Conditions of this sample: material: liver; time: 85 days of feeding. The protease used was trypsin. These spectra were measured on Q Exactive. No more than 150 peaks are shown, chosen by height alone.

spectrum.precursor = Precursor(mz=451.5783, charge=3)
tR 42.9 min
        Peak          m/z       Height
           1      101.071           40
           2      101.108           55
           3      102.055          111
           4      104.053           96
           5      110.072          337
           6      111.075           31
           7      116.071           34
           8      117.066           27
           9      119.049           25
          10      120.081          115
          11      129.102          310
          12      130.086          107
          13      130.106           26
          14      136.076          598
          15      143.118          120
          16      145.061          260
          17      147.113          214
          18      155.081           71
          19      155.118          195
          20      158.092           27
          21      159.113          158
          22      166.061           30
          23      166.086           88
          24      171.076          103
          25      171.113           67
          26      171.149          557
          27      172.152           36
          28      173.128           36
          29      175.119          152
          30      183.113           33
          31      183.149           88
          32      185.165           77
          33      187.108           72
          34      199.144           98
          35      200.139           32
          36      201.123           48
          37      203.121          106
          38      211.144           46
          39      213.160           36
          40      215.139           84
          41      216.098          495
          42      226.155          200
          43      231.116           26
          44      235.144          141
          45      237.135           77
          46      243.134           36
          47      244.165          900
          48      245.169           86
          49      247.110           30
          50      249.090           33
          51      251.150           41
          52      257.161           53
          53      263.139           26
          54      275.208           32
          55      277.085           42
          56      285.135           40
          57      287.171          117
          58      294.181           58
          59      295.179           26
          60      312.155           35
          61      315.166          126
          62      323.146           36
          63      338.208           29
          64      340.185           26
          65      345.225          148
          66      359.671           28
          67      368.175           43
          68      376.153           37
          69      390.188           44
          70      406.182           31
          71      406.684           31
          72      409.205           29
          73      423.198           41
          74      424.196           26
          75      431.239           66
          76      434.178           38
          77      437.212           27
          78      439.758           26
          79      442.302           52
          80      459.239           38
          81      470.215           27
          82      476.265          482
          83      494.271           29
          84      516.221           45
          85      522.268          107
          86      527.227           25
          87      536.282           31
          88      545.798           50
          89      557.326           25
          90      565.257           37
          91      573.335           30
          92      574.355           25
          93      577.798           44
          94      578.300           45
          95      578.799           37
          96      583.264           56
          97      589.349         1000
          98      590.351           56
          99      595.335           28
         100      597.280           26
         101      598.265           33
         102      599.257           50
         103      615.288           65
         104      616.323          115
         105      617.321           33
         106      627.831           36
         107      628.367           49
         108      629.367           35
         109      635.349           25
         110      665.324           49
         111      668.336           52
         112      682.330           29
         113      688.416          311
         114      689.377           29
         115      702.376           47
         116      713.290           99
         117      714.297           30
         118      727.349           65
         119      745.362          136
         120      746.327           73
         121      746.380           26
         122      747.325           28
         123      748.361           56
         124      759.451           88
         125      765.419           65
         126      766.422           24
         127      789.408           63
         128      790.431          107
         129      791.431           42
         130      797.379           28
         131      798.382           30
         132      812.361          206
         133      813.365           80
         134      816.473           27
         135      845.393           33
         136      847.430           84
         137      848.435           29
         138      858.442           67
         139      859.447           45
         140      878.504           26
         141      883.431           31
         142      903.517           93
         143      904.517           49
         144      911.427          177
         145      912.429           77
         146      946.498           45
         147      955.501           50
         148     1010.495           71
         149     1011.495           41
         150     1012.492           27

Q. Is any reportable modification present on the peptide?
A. Yes. On the peptide: oxidation on M3.

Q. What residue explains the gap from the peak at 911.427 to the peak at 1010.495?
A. The spacing of 99.068 matches valine (V), whose residue mass is 99.068.

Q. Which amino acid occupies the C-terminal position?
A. K, that is, lysine.

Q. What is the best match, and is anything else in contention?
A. VVM(ox)ELHADVVPK
Conf.: firm
Not ruled out: n/a

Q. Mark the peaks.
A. immonium K at 101.11; immonium E at 102.06; immonium M at 104.05; immonium H at 110.07; immonium H isotope at 111.08; y1-18 at 129.10; y1-17 at 130.09; y1-18 isotope at 130.11; y1 at 147.11; a2 at 171.15; a2 isotope at 172.15; b2 at 199.14; y2-18 at 226.16; y2 at 244.17; y2 isotope at 245.17; internal VM(ox)E at 376.15; internal HADV at 423.20; internal LHAD at 437.21; y8^2+ at 439.76; y4 at 442.30; internal M(ox)ELH at 527.23; y10-64^2+ at 545.80; y5 at 557.33; y10^2+ at 577.80; y10^2+ isotope at 578.30; y10^2+ 2nd isotope at 578.80; y6 at 628.37; y6 isotope at 629.37; y7 at 765.42; y7 isotope at 766.42; b8-64 at 847.43; b8-64 isotope at 848.44; y8 at 878.50; a8 at 883.43; b8 at 911.43; b8 isotope at 912.43; b9-64 at 946.50; b9 at 1010.50; b9 isotope at 1011.50; b9 2nd isotope at 1012.49

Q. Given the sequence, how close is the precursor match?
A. The error is -2.9 ppm relative to the theoretical m/z of 451.5796.

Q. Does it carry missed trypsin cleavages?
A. The peptide contains none.